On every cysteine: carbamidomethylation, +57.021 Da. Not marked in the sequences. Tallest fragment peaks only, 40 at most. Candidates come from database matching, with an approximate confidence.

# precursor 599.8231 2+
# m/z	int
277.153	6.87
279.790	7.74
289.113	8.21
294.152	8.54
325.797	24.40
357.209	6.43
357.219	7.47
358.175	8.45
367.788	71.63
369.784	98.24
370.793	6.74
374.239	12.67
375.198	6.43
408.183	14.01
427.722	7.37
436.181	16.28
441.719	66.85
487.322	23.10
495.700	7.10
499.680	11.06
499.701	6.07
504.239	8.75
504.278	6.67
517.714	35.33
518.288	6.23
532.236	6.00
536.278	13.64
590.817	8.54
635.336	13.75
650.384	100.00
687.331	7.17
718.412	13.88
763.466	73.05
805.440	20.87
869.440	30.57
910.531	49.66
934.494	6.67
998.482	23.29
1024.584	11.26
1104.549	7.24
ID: SSNFLYLQVK 0.99
Modifications: none; Formula: C56H87N13O16; Error: -6.4 ppm; Cleavages seen: 6 of 9; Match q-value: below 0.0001; Observed mass: 1197.632 Da; Order not fixed by the main ion series: Q8-K10
Peak annotations: y5 650.384, y6 763.466, y7 910.531, y4 487.322, b4 436.181, a4 408.183, y3 374.239, y8 1024.584, p-18^2 590.817, b3 289.113, y8-17^2 504.278, y3-17 357.209, internal NFL 375.198, b5-17 532.236

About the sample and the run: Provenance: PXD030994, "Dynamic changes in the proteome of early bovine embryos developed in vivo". The sample originates from Bos taurus. Protein cleavage by trypsin. The mass spectrometer was timsTOF Pro.